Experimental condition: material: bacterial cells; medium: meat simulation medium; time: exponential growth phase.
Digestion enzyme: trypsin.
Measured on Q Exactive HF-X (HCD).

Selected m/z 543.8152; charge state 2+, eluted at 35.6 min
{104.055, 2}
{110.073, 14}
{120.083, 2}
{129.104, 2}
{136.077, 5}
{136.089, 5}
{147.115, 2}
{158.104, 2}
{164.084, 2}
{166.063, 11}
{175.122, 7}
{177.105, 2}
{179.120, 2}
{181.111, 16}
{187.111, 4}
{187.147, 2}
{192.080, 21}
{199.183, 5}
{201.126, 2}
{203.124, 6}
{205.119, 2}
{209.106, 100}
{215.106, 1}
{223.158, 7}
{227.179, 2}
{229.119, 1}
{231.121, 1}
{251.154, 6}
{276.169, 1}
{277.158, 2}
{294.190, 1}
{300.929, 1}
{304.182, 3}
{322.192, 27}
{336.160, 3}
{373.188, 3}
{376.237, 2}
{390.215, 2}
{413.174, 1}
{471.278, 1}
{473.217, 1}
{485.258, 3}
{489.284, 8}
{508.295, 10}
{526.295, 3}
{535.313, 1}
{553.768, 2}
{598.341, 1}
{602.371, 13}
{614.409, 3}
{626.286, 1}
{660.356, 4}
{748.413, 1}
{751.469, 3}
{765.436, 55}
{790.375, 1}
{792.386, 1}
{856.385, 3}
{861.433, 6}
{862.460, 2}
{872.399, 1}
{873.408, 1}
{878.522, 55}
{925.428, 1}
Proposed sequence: AHIYLVNTR (99%)
Molecular formula: C49H79N15O13; Theoretical neutral mass: 1085.5982 Da
Assignments: H immonium 110.073 | Y immonium 136.077 | y1 175.122 | a2 181.111 | b2 209.106 | int HI-CO 223.158 | int HI 251.154 | y2 276.169 | int IY 277.158 | b3-H2O 304.182 | b3 322.192 | y3-NH3 373.188 | y3 390.215 | y4-H2O 471.278 | b4 485.258 | y4 489.284 | y8++ 508.295 | b5 598.341 | y5 602.371 | y6-NH3 748.413 | y6 765.436 | y7 878.522